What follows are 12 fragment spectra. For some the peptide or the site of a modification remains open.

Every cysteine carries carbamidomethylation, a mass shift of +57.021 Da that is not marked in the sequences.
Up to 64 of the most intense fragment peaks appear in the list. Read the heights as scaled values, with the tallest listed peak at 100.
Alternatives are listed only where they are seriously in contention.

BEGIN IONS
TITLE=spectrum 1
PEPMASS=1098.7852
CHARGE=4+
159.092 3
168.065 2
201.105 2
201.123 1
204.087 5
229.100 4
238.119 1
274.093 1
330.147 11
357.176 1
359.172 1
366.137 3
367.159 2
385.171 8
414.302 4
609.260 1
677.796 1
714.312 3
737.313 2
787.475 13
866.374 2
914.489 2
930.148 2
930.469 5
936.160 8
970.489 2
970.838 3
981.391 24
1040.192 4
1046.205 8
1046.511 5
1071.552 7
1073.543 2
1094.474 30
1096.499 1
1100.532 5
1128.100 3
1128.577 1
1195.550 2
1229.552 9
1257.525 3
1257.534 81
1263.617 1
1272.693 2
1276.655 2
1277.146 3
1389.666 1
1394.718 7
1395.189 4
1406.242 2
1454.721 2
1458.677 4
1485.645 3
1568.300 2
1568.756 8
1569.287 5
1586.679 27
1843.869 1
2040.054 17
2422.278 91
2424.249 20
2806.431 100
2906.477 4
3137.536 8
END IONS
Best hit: RSDSYQEDIYPMTPGTEPALTPDEWLGGINRDPVLMSLK [90%]
Taxon: Homo sapiens
Peak identities:
m/z 159.092: imm. W
m/z 201.105: internal PM-CO
m/z 201.123: internal SL
m/z 229.100: internal PM
m/z 330.147: internal PMT
m/z 357.176: internal TPGT
m/z 359.172: b3
m/z 385.171: internal PGTE
m/z 609.260: b5
m/z 677.796: b11²⁺
m/z 737.313: b6
m/z 787.475: y7
m/z 866.374: b7
m/z 914.489: y16²⁺
m/z 936.160: y26³⁺
m/z 981.391: b8
m/z 1094.474: b9
m/z 1257.534: b10
m/z 1394.718: y26-H2O²⁺
m/z 1395.189: y26-NH3²⁺
m/z 1485.645: b12
m/z 1568.300: y29²⁺
m/z 1586.679: b13
m/z 2040.054: y18
m/z 2422.278: y22
m/z 2806.431: y26

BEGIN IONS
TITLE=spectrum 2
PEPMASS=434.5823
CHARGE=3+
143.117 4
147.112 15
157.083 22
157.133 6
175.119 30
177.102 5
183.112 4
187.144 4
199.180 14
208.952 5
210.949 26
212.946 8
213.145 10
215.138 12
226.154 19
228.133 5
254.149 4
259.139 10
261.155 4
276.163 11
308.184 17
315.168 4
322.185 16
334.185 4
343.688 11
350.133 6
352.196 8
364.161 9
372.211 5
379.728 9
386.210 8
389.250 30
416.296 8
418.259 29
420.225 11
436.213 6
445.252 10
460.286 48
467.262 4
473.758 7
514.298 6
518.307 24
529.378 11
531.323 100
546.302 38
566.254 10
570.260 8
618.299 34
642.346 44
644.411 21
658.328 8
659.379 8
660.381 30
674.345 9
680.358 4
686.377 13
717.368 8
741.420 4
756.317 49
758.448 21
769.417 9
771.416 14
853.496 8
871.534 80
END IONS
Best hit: ITHPPPQAALTR [99%]
Taxon: Homo sapiens
Peak identities:
m/z 175.119: y1
m/z 187.144: a2
m/z 215.138: b2
m/z 259.139: y2-NH3
m/z 276.163: y2
m/z 322.185: b6²⁺
m/z 334.185: b3-H2O
m/z 352.196: b3
m/z 386.210: b7²⁺
m/z 389.250: y3
m/z 420.225: internal PPPQ
m/z 460.286: y4
m/z 467.262: y9-NH3²⁺
m/z 514.298: y5-NH3
m/z 518.307: a5
m/z 531.323: y5
m/z 546.302: b5
m/z 659.379: y6
m/z 771.416: b7
m/z 853.496: y8

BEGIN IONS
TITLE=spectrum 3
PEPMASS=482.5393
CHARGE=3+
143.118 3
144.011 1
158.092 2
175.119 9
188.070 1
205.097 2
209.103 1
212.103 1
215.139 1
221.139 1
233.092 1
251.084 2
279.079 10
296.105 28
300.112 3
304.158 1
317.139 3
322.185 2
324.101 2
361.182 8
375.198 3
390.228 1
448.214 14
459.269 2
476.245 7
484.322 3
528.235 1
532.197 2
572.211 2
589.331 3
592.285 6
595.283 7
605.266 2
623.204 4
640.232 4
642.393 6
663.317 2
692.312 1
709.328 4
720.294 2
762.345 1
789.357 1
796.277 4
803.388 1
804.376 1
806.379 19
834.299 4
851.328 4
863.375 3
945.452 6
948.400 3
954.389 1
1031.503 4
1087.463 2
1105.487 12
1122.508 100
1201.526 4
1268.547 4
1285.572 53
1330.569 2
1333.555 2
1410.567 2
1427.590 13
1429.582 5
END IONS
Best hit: CYCRPNFSGER [99%]
Taxon: Homo sapiens
Peak identities:
m/z 158.092: y1-NH3
m/z 175.119: y1
m/z 212.103: internal PN
m/z 296.105: a2
m/z 304.158: y2
m/z 317.139: internal CR
m/z 324.101: b2
m/z 361.182: y3
m/z 448.214: y4
m/z 528.235: internal CRPN
m/z 595.283: y5
m/z 623.204: b4-NH3
m/z 640.232: b4
m/z 709.328: y6
m/z 789.357: y7-NH3
m/z 806.379: y7
m/z 834.299: b6-NH3
m/z 851.328: b6
m/z 945.452: y8-NH3
m/z 1105.487: y9-NH3
m/z 1122.508: y9
m/z 1268.547: y10-NH3
m/z 1285.572: y10

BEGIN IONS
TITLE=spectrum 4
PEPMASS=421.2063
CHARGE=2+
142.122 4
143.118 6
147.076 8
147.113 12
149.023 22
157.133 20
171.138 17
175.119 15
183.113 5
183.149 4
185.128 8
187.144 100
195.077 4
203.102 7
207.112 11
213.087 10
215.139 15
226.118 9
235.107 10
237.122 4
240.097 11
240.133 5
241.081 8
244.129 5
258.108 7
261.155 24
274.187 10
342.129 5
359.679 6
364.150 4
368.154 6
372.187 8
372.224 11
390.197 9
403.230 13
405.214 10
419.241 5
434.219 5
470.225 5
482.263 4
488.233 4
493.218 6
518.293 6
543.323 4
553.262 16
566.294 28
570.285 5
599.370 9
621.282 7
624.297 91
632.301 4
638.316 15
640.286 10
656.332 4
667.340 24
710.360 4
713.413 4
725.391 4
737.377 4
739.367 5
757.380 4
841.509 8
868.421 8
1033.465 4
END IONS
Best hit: SSTYEVR [90%]
Taxon: Homo sapiens
Peak identities:
m/z 147.076: a2
m/z 175.119: y1
m/z 258.108: b3-H2O
m/z 274.187: y2
m/z 403.230: y3
m/z 566.294: y4
m/z 667.340: y5

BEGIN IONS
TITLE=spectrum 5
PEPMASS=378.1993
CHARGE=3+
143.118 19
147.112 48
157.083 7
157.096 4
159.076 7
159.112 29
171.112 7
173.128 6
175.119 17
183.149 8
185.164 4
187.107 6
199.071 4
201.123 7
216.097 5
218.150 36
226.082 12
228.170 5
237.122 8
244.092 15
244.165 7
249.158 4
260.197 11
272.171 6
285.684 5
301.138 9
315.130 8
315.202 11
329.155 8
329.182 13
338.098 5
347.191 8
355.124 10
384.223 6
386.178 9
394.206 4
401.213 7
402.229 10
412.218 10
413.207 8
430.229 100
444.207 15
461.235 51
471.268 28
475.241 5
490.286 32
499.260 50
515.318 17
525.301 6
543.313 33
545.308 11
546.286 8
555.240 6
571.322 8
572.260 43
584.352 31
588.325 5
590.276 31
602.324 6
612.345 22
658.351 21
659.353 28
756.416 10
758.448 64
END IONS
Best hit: KVSDLENEAK [99%]
Taxon: Homo sapiens
Peak identities:
m/z 147.112: y1
m/z 159.112: internal VS-CO
m/z 187.107: internal VS
m/z 201.123: y2-NH3
m/z 216.097: internal EN-CO
m/z 218.150: y2
m/z 226.082: internal EN-H2O
m/z 228.170: b2
m/z 244.092: internal EN
m/z 315.130: internal NEA
m/z 315.202: b3
m/z 329.182: y3-H2O
m/z 347.191: y3
m/z 412.218: b4-H2O
m/z 430.229: b4
m/z 444.207: y4-NH3
m/z 461.235: y4
m/z 515.318: a5
m/z 525.301: b5-H2O
m/z 543.313: b5
m/z 572.260: y5-H2O
m/z 590.276: y5

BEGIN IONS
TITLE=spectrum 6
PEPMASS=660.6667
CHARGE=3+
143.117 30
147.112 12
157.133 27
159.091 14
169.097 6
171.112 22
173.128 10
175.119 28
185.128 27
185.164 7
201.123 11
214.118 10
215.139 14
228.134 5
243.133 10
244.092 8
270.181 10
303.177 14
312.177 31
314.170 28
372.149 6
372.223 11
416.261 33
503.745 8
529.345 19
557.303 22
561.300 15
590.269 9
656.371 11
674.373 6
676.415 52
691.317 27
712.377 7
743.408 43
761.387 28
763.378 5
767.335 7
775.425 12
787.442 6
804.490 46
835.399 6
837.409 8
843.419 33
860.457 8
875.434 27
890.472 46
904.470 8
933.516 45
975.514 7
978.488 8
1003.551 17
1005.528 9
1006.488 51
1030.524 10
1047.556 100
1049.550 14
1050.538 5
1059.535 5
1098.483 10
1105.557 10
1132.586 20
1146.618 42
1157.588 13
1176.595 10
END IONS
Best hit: VEVRPMMYVALTYDHR [99%]
Taxon: Homo sapiens
Peak identities:
m/z 175.119: y1
m/z 201.123: a2
m/z 312.177: y2
m/z 503.745: b8²⁺
m/z 590.269: y4
m/z 691.317: y5
m/z 712.377: b6
m/z 843.419: b7
m/z 875.434: y7
m/z 978.488: a8
m/z 1006.488: b8
m/z 1105.557: b9
m/z 1176.595: b10

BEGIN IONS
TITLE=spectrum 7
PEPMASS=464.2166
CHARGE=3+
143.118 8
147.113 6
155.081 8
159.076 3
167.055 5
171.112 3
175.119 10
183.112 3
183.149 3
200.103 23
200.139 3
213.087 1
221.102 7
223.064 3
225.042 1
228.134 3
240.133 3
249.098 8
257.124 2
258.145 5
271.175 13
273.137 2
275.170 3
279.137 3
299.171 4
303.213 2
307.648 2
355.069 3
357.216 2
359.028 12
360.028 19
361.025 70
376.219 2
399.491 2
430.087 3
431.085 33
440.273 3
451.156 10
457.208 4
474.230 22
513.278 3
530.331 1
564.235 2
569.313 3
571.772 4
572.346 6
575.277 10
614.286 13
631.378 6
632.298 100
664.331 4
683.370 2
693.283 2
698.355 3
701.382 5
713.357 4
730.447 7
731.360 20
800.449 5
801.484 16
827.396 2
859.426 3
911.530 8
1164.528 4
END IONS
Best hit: [Gln->pyro-Glu]-QHSDLEEEHRK [90%]
Taxon: Homo sapiens
Peak identities:
m/z 147.113: y1
m/z 221.102: a2
m/z 249.098: b2
m/z 303.213: y2
m/z 440.273: y3
m/z 451.156: b4
m/z 564.235: b5
m/z 569.313: y4
m/z 571.772: y9²⁺
m/z 693.283: b6
m/z 698.355: y5
m/z 827.396: y6

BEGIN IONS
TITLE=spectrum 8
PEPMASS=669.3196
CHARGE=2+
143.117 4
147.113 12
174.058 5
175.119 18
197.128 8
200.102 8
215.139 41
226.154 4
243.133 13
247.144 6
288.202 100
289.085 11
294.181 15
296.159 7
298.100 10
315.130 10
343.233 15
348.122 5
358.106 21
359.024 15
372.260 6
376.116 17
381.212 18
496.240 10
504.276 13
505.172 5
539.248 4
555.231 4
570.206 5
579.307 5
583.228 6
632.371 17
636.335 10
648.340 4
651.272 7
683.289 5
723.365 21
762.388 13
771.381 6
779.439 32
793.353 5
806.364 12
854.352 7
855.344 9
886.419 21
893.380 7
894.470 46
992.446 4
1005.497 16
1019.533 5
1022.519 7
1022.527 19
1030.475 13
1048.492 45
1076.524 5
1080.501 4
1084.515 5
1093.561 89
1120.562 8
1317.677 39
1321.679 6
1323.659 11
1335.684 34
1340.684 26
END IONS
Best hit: GCTGSLNMTLQR [90%]
Taxon: Homo sapiens
Peak identities:
m/z 175.119: y1
m/z 648.340: y5
m/z 762.388: y6
m/z 1019.533: y9
m/z 1120.562: y10

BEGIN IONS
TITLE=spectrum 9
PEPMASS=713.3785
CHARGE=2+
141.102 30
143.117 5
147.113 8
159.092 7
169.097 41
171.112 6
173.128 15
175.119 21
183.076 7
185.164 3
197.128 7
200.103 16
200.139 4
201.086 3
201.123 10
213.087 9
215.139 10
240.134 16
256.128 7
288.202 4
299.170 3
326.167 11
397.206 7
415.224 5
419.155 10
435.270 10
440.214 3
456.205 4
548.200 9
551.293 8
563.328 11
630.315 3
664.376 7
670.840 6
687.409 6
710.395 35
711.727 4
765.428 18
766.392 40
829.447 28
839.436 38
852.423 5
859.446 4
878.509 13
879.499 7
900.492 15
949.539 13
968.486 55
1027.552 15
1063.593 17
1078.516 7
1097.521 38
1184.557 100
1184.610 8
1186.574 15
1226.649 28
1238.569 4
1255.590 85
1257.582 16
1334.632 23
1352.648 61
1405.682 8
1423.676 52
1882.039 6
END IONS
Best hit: AQYNALTLTFQR [90%]
Taxon: Homo sapiens
Peak identities:
m/z 175.119: y1
m/z 183.076: b2-NH3
m/z 200.103: b2
m/z 551.293: y4
m/z 664.376: y5
m/z 765.428: y6
m/z 878.509: y7
m/z 949.539: y8
m/z 1063.593: y9
m/z 1226.649: y10

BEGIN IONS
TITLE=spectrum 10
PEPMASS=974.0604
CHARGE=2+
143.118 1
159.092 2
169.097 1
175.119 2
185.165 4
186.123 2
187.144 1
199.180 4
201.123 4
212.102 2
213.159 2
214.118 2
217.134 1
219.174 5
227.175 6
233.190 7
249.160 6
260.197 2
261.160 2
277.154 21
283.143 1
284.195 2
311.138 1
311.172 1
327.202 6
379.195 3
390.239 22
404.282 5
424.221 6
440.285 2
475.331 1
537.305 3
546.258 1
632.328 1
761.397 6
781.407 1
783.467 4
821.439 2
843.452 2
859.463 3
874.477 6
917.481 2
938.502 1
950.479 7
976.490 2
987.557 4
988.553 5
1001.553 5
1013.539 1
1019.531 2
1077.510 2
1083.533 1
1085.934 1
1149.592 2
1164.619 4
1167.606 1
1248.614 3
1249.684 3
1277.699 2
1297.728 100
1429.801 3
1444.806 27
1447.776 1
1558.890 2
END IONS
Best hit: YLLLFPNVLLMLSASPR [99%]
Taxon: Homo sapiens
Peak identities:
m/z 175.119: y1
m/z 185.165: internal VL-CO
m/z 186.123: internal NV-CO
m/z 199.180: internal LL-CO
m/z 201.123: internal LS
m/z 212.102: internal PN
m/z 213.159: internal VL
m/z 214.118: internal NV
m/z 227.175: internal LL
m/z 249.160: a2
m/z 261.160: internal LF
m/z 277.154: b2
m/z 311.172: internal PNV
m/z 327.202: internal NVL
m/z 390.239: b3
m/z 440.285: internal NVLL
m/z 761.397: y7
m/z 874.477: y8
m/z 987.557: y9
m/z 1297.728: y12
m/z 1444.806: y13

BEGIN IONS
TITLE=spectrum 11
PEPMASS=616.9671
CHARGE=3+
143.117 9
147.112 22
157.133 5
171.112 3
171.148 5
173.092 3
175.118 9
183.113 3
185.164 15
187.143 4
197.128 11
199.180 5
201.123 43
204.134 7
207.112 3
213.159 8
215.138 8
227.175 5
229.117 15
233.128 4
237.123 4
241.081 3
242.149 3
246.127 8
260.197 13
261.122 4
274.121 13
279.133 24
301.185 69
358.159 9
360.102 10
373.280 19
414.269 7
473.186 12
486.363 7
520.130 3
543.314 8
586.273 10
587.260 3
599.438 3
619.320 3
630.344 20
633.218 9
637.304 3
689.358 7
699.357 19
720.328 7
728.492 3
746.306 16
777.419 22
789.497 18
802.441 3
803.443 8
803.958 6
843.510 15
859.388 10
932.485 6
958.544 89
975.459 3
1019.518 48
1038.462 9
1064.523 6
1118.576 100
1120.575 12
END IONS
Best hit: DLEEAGGLGTEFSELPGK [99%]
Taxon: Homo sapiens
Peak identities:
m/z 147.112: y1
m/z 201.123: a2
m/z 204.134: y2
m/z 229.117: b2
m/z 301.185: y3
m/z 358.159: b3
m/z 414.269: y4
m/z 543.314: y5
m/z 630.344: y6
m/z 777.419: y7
m/z 1064.523: y10

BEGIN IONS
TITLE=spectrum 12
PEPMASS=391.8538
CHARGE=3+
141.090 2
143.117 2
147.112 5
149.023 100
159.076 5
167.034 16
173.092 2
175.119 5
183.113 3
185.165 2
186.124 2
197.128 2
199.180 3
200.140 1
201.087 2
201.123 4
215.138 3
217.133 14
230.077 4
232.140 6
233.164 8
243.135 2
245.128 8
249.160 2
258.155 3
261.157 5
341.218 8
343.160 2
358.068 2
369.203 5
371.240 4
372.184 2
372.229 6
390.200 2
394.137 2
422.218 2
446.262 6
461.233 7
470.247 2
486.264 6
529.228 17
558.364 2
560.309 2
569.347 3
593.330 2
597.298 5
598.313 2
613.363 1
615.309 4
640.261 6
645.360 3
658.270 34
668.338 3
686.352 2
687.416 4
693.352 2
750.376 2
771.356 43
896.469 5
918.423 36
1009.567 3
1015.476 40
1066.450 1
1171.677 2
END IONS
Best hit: SAPFIECHGR [55%] / ASPFLECHGR [35%]
Peak identities, assuming the first:
m/z 159.076: b2
m/z 175.119: y1
m/z 215.138: internal IE-CO
m/z 217.133: internal PF-CO
m/z 232.140: y2
m/z 233.164: internal FI-CO
m/z 243.135: internal IE
m/z 245.128: internal PF
m/z 261.157: internal FI
m/z 369.203: y3
m/z 390.200: internal FIE
m/z 529.228: y4
m/z 640.261: y5-H2O
m/z 658.270: y5
m/z 771.356: y6
m/z 918.423: y7
m/z 1015.476: y8

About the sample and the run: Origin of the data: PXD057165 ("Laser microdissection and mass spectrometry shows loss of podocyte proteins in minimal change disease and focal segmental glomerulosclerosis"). Species of origin: Homo sapiens. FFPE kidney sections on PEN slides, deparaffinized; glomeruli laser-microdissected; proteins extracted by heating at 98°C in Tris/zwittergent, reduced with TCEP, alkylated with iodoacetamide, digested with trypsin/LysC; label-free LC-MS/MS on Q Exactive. Protease: trypsin. The spectra were recorded on Q Exactive.